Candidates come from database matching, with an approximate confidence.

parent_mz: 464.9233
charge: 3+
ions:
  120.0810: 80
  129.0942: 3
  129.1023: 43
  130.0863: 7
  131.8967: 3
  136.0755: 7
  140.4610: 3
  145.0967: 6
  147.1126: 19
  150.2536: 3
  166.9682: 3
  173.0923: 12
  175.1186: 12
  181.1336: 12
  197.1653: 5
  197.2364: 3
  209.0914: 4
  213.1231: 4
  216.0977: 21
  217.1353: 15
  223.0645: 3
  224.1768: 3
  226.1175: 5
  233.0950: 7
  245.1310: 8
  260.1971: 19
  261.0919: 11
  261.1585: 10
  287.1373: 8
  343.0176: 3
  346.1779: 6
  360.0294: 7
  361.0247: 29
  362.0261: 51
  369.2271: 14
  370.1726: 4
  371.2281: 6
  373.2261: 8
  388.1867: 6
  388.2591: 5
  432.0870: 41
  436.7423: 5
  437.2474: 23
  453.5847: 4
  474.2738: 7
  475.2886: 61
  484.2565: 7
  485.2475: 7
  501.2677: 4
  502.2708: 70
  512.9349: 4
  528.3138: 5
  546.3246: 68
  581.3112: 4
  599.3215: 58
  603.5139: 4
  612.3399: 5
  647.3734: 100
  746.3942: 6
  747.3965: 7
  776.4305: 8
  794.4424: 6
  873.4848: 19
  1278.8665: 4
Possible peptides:
* KIMEPFTASQLK [65%]
* KLMEPFTASQLK [35%]
Peak assignments under the best match:
120.0810 → immonium F
129.1023 → y1-18
130.0863 → y1-17
145.0967 → internal-TA-28
147.1126 → y1
173.0923 → internal-TA
216.0977 → internal-SQ
217.1353 → internal-IM-28
224.1768 → b2-18
233.0950 → internal-ME-28
245.1310 → internal-IM
260.1971 → y2
261.0919 → internal-ME
287.1373 → internal-ASQ
346.1779 → internal-PFT
371.2281 → y3-17
373.2261 → b3
388.2591 → y3
437.2474 → y8-18^2
474.2738 → a4
475.2886 → y4
484.2565 → b4-18
485.2475 → b4-17
502.2708 → b4
528.3138 → y5-18
546.3246 → y5
581.3112 → b5-18
599.3215 → b5
647.3734 → y6
746.3942 → b6
776.4305 → y7-18
794.4424 → y7
873.4848 → y8-18

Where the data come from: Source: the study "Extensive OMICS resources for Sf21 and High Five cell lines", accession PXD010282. Organisms in this study: Spodoptera frugiperda and Trichoplusia ni. Sample details: strain: High Five; material: cells; extract: tryptic peptides, high pH reversed-phase prefractionated; method: MaxQuant Andromeda peak list, HCD FTMS. Proteins were proteolysed with trypsin. Note that fragments of known charge are reported as if singly charged.